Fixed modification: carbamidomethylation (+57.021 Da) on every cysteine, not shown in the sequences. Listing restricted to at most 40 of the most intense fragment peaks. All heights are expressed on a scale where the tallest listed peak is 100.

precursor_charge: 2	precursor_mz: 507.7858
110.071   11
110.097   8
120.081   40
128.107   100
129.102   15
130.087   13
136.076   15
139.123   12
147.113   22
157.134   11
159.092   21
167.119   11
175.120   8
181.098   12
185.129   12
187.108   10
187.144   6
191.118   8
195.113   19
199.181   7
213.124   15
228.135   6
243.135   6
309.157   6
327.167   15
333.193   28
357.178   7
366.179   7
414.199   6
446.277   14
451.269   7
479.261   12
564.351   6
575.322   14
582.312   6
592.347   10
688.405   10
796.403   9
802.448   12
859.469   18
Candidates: {"(+42.01)-LGNIELWK": "85%", "none of these": "15%"}
Calculated mass: 1013.5546 Da | Precursor error: +2.4 ppm | Protein: Cameo1 (Cameo1, D2KXB2) | Protein positions: 236-243 | Stretches of unproven order: none
Fragment matches: y1 147.113; y2 333.193; y3 446.277; y4 575.322; y5 688.405; y6 802.448; y7 859.469; b2 213.124; b3 327.167; y1-H2O 129.102; y1-NH3 130.087; b2-H2O 195.113; b3-H2O 309.157; a1 128.107; a2 185.129; internal NI 228.135; internal IE 243.135; internal NIE 357.178; internal GNIE 414.199; imm. W 159.092

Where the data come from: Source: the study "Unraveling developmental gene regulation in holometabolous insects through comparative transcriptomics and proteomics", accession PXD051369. Material from Bombyx mori was analysed. Sample conditions: material: whole animal; time: pupa, day 3 post-pupation; stage: pupa. Protease: trypsin. Peptides were fragmented with HCD and the spectra were recorded on Orbitrap Exploris 480.